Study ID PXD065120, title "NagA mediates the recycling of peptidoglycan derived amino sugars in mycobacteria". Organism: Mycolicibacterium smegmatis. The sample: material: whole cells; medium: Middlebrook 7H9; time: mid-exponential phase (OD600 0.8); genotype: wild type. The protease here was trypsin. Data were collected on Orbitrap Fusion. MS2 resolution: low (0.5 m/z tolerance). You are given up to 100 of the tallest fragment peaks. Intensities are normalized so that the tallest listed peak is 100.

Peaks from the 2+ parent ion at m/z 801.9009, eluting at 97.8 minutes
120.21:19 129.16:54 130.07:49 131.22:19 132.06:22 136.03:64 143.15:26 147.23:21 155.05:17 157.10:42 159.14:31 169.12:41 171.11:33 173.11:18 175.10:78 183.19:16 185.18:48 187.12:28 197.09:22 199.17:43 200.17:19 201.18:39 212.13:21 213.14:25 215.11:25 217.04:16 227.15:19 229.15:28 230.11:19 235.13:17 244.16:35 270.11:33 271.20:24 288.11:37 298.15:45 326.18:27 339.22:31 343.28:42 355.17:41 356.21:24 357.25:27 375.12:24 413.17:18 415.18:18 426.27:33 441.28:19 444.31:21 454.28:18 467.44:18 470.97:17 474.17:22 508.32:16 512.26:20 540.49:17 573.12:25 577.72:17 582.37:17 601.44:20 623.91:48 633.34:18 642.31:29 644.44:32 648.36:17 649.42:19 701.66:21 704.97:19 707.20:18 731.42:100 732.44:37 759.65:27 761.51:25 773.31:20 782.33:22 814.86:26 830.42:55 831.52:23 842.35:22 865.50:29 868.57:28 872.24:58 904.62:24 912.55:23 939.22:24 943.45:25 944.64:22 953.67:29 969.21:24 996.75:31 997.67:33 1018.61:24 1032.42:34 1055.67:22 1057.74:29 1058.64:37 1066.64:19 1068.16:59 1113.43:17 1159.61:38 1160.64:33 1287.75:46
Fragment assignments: 157.10 [y1-18] | 159.14 [Imm-W] | 175.10 [y1] | 229.15 [y2-17] | 288.11 [a2] | 298.15 [b2-18] | 326.18 [y3-17] | 343.28 [y3] | 355.17 [b3-18] | 426.27 [b4-18] | 444.31 [b4] | 474.17 [y4] | 642.31 [b6-18] | 644.44 [y6] | 731.42 [y7] | 732.44 [y7 M+1] | 773.31 [b7] | 830.42 [y8] | 831.52 [y8 M+1] | 872.24 [b8] | 943.45 [y9] | 1058.64 [y10] | 1159.61 [y11] | 1160.64 [y11 M+1] | 1287.75 [y13]
Proposed peptide: EWGATDLVSAVMPAR (0.99)
Mods: none
Formula: C70H111N19O22S
Calculated monoisotopic mass: 1601.7872 Da
Explained intensity: 34%
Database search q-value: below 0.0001
From protein: Amidohydrolase family protein (MSMEG_0445, A0QPM0)
Organism: Mycolicibacterium smegmatis
Precursor neutral mass: 1601.787 Da
Residues the ladder does not order: E1-W2, G3-A4, A10-V11, P13-A14